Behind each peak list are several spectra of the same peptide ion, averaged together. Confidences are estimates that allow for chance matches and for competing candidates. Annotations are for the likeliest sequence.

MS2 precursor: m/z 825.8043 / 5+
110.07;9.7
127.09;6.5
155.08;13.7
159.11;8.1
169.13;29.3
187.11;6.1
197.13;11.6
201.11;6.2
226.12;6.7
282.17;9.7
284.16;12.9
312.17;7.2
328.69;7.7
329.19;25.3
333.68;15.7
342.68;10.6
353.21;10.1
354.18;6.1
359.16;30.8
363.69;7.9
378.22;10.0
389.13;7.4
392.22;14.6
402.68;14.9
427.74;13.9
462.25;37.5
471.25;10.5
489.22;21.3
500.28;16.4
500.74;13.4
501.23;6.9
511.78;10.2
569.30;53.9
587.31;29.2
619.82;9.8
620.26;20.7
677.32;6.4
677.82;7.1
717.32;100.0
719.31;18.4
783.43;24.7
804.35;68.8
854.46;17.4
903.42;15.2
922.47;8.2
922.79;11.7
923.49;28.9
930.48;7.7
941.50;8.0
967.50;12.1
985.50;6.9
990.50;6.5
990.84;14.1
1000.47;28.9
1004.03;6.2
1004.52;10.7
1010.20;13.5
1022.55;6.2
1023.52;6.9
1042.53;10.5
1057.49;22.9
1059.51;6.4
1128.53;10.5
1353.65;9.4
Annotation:
110.07	imm H
127.09	int(PG-CO)
155.08	int(PG)
159.11	int(SV-CO)
169.13	int(PV-CO)
187.11	int(SV)
197.13	int(PV)
226.12	int(QP)
282.17	b1
284.16	int(SPV)
312.17	y3-NH3
329.19	y3
333.68	b5-H2O++
342.68	b5++
353.21	b2
354.18	int(QPGA)
359.16	y6++
389.13	int(PMC[Carbamidomethyl])
392.22	b6++
402.68	y7++
427.74	b7++
462.25	b8-H2O++
471.25	b8++
489.22	y4
500.28	b3
500.74	y9++
511.78	b9-H2O++
569.30	b4-H2O
587.31	b4
619.82	b11-H3PO4++
620.26	y5
677.32	y14++
677.82	y14++ M+1
717.32	y6
783.43	b6
804.35	y7
854.46	b7
903.42	y8
923.49	b8-H2O
930.48	y27+++
941.50	b8
1000.47	y9
1004.03	y19++
1004.52	y19++ M+1
1022.55	b9-H2O
1023.52	b28+++
1042.53	b29+++
1057.49	y10
1059.51	b20-H3PO4++
1128.53	y11
1353.65	y14
Possible identities: {"[iTRAQ4plex]-HAFSPVASVES[Phospho]ASGETLHSPK[iTRAQ4plex]VGQPGAAGPVSPMC[Carbamidomethyl]PGR": "50%", "[iTRAQ4plex]-HAFSPVAS[Phospho]VESASGETLHSPK[iTRAQ4plex]VGQPGAAGPVSPMC[Carbamidomethyl]PGR": "20%", "[iTRAQ4plex]-HAFSPVASVESASGETLHS[Phospho]PK[iTRAQ4plex]VGQPGAAGPVSPMC[Carbamidomethyl]PGR": "15%", "[iTRAQ4plex]-HAFSPVASVESAS[Phospho]GETLHSPK[iTRAQ4plex]VGQPGAAGPVSPMC[Carbamidomethyl]PGR": "5%"}
The site of the modification is ambiguous.
Protein: Alpha-2-HS-glycoprotein (Ahsg, P29699)
Residues: 302-339

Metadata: The biological source of the sample is Mus musculus. Fragmentation = HCD.